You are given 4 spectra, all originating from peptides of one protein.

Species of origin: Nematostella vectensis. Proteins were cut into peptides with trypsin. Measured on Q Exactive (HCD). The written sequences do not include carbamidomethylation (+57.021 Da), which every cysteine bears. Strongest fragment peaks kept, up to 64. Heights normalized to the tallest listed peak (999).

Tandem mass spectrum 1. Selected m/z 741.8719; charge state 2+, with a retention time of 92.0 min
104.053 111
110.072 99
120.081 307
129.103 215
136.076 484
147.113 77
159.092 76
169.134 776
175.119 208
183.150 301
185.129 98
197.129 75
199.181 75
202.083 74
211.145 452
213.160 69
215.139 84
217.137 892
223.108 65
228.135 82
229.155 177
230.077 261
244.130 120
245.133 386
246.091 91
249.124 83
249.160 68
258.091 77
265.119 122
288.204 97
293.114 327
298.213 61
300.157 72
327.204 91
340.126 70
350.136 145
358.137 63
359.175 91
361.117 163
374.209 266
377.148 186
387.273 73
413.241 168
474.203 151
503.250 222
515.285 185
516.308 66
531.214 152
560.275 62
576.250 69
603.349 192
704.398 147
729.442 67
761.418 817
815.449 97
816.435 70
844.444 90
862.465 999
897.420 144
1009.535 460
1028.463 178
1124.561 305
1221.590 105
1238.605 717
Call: LMNDFTGTSEVLR (99%)
Fragment ions:
104.053 → immonium M
120.081 → immonium F
175.119 → y1
202.083 → ND-CO internal
213.160 → VL internal
217.137 → a2
230.077 → ND internal
245.133 → b2
246.091 → MN internal
249.124 → FT internal
288.204 → y2
359.175 → b3
361.117 → MND internal
377.148 → NDF internal
387.273 → y3
474.203 → b4
603.349 → y5
704.398 → y6
761.418 → y7
862.465 → y8
1009.535 → y9
1124.561 → y10
1238.605 → y11

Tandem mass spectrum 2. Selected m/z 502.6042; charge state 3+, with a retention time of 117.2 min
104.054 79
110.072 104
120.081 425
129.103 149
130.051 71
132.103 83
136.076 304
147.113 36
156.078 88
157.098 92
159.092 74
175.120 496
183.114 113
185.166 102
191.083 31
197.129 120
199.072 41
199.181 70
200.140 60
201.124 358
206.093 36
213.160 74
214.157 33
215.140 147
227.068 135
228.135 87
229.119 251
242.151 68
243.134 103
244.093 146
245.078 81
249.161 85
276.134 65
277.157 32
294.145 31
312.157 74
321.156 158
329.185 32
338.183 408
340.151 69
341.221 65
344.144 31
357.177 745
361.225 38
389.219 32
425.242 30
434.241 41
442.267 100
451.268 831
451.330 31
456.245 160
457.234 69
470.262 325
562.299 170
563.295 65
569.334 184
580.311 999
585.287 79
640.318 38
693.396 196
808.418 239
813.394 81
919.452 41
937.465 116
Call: LDQLVEDLELYR (99%)
Fragment ions:
136.076 → immonium Y
175.120 → y1
185.166 → LV-CO internal
201.124 → a2
213.160 → LV internal
214.157 → QL-CO internal
215.140 → LE-CO internal
227.068 → ED-H2O internal
229.119 → b2
242.151 → QL internal
243.134 → LE internal
244.093 → DQ internal
245.078 → ED internal
249.161 → LY-CO internal
277.157 → LY internal
321.156 → y2-NH3
329.185 → a3
338.183 → y2
340.151 → b3-NH3
341.221 → QLV internal
344.144 → VED internal
357.177 → b3
434.241 → y3-NH3
442.267 → a4
451.268 → y3
456.245 → DQLV internal
457.234 → LVED internal
470.262 → b4
562.299 → y4-H2O
569.334 → b5
580.311 → y4
693.396 → y5
808.418 → y6
813.394 → b7
919.452 → y7-H2O
937.465 → y7

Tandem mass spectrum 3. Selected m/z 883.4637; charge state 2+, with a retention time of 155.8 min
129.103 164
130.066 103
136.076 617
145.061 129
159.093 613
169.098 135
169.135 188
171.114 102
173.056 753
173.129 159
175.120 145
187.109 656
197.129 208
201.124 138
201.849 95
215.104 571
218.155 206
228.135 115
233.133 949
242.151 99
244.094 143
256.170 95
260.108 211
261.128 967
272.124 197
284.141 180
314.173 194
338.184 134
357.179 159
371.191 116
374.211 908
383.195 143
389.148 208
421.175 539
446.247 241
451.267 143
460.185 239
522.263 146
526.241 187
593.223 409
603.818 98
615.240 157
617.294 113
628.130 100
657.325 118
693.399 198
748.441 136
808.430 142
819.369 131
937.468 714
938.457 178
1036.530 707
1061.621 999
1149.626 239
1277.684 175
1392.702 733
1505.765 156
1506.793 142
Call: M(ox)LLDQLVEDLELYR (99%)
Fragment ions:
136.076 → immonium Y
175.120 → y1
197.129 → b2-CH4SO
233.133 → a2
242.151 → QL internal
244.094 → DQ internal
261.128 → b2
338.184 → y2
357.179 → LDQ internal
374.211 → b3
451.267 → y3
617.294 → b5
693.399 → y5
808.430 → y6
937.468 → y7
1036.530 → y8
1149.626 → y9
1277.684 → y10
1392.702 → y11
1505.765 → y12

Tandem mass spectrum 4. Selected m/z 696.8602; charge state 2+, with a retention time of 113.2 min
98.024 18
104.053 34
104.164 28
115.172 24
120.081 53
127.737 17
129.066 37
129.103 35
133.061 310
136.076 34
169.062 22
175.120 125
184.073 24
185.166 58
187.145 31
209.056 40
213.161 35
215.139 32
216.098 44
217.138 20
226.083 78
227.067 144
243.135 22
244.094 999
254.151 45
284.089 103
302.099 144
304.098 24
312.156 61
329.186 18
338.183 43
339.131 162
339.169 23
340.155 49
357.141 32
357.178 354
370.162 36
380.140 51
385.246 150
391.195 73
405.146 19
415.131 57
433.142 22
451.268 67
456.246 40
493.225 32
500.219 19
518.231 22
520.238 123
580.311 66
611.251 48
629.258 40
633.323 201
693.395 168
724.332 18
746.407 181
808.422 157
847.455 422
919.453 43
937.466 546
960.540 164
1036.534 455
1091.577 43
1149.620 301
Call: DQLVEDLELYR (99%)
Fragment ions:
136.076 → immonium Y
175.120 → y1
185.166 → LV-CO internal
213.161 → LV internal
215.139 → LE-CO internal
216.098 → a2
226.083 → b2-H2O
227.067 → b2-NH3
243.135 → LE internal
244.094 → b2
329.186 → a3
338.183 → y2
339.169 → b3-H2O
340.155 → b3-NH3
357.178 → b3
451.268 → y3
456.246 → b4
580.311 → y4
693.395 → y5
808.422 → y6
919.453 → y7-H2O
937.466 → y7
1036.534 → y8
1149.620 → y9

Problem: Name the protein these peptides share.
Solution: Tropomyosin (NEMVEDRAFT_v1g210012, A7SC63).

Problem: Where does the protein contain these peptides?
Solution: LMNDFTGTSEVLR (157-169), MLLDQLVEDLELYR (215-228), LDQLVEDLELYR (217-228), DQLVEDLELYR (218-228).

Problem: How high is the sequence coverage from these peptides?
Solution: 10% coverage, from 27 of 281 residues.